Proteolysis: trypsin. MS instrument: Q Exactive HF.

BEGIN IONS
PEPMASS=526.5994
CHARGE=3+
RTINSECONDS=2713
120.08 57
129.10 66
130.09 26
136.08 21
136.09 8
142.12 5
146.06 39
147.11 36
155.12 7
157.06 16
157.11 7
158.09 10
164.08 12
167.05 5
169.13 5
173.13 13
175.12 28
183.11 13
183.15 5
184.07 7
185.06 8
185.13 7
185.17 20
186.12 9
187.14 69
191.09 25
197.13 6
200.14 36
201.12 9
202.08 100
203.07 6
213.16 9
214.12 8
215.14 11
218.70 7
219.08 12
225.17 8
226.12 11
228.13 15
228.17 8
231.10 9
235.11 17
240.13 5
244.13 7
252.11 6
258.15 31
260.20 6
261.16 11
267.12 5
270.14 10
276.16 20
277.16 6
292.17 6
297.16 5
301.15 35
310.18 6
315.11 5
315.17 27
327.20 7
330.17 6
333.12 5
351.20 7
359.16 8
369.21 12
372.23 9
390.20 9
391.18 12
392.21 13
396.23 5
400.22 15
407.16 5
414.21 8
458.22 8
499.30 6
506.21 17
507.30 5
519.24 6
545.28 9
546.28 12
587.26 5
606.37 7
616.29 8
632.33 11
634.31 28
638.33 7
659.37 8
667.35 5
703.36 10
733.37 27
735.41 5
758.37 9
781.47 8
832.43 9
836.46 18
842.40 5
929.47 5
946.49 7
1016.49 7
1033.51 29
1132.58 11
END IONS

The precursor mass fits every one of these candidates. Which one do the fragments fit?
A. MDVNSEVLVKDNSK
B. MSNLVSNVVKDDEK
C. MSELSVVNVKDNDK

The peptide is MSNLVSNVVKDDEK (B). Matching b and y ions: 1 for A, 13 for B and 2 for C.

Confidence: very strong
Fragment assignments: 147.11: y1; 276.16: y2; 391.18: y3; 506.21: y4; 634.31: y5; 733.37: y6; 832.43: y7; 946.49: y8; 1033.51: y9; 1132.58: y10; 219.08: b2; 333.12: b3; 545.28: b5; 129.10: y1-H2O; 130.09: y1-NH3; 258.15: y2-H2O; 616.29: y5-H2O; 929.47: y8-NH3; 1016.49: y9-NH3; 315.11: b3-H2O; 191.09: a2; 297.16: SNL-H2O internal; 301.15: VSN internal; 315.17: SNL internal; 327.20: NLV internal; 359.16: KDD internal; 400.22: VSNV internal